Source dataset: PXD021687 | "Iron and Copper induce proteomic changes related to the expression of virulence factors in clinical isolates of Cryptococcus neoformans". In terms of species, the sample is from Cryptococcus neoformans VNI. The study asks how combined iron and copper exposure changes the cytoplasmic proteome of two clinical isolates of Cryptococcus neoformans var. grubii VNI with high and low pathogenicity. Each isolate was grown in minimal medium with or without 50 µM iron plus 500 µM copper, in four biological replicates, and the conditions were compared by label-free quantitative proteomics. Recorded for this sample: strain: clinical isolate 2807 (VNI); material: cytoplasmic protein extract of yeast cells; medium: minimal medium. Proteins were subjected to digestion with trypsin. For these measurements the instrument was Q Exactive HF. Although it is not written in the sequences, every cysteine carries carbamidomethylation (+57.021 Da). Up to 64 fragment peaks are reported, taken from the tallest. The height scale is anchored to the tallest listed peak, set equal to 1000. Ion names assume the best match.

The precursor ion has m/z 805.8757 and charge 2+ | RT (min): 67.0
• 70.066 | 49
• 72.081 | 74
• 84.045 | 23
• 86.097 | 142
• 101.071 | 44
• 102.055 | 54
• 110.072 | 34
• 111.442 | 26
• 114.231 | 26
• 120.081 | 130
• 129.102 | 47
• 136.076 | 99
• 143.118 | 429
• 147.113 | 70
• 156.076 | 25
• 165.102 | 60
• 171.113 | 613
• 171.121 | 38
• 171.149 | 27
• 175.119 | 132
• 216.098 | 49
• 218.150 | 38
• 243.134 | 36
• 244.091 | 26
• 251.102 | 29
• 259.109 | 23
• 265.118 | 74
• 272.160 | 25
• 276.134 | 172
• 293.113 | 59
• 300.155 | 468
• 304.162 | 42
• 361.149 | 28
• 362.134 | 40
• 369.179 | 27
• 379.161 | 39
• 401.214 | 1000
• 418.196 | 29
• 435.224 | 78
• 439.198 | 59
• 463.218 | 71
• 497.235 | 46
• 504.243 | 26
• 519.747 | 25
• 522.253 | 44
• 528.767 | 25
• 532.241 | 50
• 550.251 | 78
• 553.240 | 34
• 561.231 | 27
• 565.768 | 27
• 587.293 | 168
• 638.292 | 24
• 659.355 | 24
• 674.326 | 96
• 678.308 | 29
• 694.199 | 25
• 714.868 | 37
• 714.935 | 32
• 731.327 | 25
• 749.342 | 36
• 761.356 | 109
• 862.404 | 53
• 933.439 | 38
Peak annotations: [(175.12, "y1"), (304.16, "y2"), (401.21, "y3"), (587.29, "y4"), (674.33, "y5"), (761.36, "y6"), (862.40, "y7"), (933.44, "y8"), (171.11, "b2"), (300.16, "b3"), (463.22, "b4"), (550.25, "b5"), (678.31, "b6"), (749.34, "b7"), (522.25, "y9-H2O++"), (565.77, "y10-H2O++"), (532.24, "b5-H2O"), (143.12, "a2"), (272.16, "a3"), (435.22, "a4"), (216.10, "internal-SQ"), (243.13, "internal-IE"), (251.10, "internal-YS"), (265.12, "internal-EY-CO"), (293.11, "internal-EY"), (361.15, "internal-SSW"), (379.16, "internal-YSQ"), (70.07, "immonium P"), (84.05, "immonium E-H2O"), (86.10, "immonium L/I"), (101.07, "immonium Q"), (102.06, "immonium E"), (136.08, "immonium Y")]
Shortlist:
- GIEYSQATSSWPER 99%
Mods: none; Theoretical neutral mass: 1609.7372 Da